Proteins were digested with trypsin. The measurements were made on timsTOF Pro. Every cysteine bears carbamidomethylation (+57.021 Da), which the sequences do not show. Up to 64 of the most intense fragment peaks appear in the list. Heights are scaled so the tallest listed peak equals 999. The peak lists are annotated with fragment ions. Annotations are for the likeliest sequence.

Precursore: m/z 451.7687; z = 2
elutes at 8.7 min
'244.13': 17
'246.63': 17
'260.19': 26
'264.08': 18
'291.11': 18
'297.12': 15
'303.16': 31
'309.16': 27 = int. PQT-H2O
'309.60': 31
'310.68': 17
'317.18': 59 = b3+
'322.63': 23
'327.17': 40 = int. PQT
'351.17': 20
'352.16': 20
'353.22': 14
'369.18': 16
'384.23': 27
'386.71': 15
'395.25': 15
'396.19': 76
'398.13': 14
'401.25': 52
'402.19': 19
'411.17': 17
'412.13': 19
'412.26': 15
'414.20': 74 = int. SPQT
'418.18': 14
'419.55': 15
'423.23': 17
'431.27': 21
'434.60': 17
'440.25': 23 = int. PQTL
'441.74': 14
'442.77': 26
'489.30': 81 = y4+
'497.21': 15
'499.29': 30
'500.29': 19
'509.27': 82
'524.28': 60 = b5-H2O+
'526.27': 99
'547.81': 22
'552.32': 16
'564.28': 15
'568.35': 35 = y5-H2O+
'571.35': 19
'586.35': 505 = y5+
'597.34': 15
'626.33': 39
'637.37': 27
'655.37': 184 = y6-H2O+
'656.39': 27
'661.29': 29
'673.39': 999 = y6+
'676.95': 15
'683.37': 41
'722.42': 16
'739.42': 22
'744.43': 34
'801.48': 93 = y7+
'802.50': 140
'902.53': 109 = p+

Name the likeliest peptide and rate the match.
TKSPQTLK [confident, 99%]

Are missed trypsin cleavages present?
1, after K2.

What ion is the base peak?
mz=673.39; ion=y6+; description=the last 6 residues (SPQTLK), charge 1+

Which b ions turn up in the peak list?
b3.